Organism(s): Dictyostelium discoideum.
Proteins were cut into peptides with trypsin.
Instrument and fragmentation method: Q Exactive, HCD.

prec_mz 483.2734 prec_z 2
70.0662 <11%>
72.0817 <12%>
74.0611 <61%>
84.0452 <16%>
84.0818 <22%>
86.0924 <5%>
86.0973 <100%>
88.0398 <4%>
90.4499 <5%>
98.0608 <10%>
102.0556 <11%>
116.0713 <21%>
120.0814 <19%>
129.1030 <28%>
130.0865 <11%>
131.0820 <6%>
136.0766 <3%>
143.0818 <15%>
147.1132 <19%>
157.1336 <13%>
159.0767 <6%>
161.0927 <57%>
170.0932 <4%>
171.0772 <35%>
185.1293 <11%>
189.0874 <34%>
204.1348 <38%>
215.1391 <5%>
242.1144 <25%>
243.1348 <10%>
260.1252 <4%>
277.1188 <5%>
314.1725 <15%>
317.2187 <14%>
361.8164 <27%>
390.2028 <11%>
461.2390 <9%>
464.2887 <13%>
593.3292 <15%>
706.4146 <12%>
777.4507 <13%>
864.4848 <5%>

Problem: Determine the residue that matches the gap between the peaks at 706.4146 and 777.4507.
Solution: It works out to 71.0361, which fits alanine (A) (residue mass 71.0371).

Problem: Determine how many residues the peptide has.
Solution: A total of 9 residues.

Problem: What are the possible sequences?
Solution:
* TSALEFIGK (confidence 99%)

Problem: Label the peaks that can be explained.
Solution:
- y_1, 147.1132
- y_2, 204.1348
- y_3, 317.2187
- y_4, 464.2887
- y_5, 593.3292
- y_6, 706.4146
- y_7, 777.4507
- y_8, 864.4848
- b_2, 189.0874
- b_3, 260.1252
- y_1-H2O, 129.1030
- y_1-NH3, 130.0865
- b_2-H2O, 171.0772
- b_3-H2O, 242.1144
- a_1, 74.0611
- a_2, 161.0927
- internal SA-CO, 131.0820
- internal AL-CO, 157.1336
- internal SA, 159.0767
- internal AL, 185.1293
- internal LE-CO, 215.1391
- internal LE, 243.1348
- internal EF, 277.1188
- internal ALE, 314.1725
- internal LEF, 390.2028
- internal ALEF, 461.2390
- imm(E-H2O), 84.0452
- imm(K-NH3), 84.0818
- imm(L/I), 86.0973
- imm(E), 102.0556
- imm(F), 120.0814